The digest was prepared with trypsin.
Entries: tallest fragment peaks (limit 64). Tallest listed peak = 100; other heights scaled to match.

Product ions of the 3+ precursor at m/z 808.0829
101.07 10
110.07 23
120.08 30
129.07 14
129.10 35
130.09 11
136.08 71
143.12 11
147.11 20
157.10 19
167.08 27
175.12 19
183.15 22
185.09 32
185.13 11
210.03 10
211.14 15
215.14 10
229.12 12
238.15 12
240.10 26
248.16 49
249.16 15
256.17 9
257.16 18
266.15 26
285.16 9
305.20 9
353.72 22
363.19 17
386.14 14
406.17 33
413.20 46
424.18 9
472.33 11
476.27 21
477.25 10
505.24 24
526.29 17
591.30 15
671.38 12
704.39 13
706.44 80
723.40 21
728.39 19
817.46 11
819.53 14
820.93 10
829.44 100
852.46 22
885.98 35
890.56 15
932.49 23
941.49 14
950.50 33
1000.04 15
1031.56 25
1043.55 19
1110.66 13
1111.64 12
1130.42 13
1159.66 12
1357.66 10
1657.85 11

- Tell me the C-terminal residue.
  K = lysine.

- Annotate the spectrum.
  147.11 → y1 +K
248.16 → y2 +T
363.19 → y3 +D
476.27 → y4 +I
591.30 → y5 +D
704.39 → y6 +L
817.46 → y7 +I
932.49 → y8 +D
1031.56 → y9 +V
1159.66 → y10 +K
723.40 → y13^2+ +SAQ
1657.85 → y15 +PD
829.44 → y15^2+
885.98 → y16^2+ +L
950.50 → y17^2+ +E
1000.04 → y18^2+ +V
1043.55 → y19^2+ +S
728.39 → y20^3+ +P
240.10 → b2 +[-17.0265]-QQ
424.18 → b4 +PS
129.10 → y1-H2O
130.09 → y1-NH3
820.93 → y15-NH3^2+
941.49 → y17-H2O^2+
406.17 → b4-H2O
505.24 → b5-H2O
157.10 → int. PS-CO
167.08 → int. PS-H2O
183.15 → int. LP-CO
185.09 → int. PS
211.14 → int. LP
229.12 → int. VE
257.16 → int. QK
413.20 → int. PSVE
526.29 → int. PSVEL
101.07 → Imm-Q

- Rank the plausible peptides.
  [-17.0265]-QQPSVELPDSAQKVDILDIDTK
Probability correct: 0.99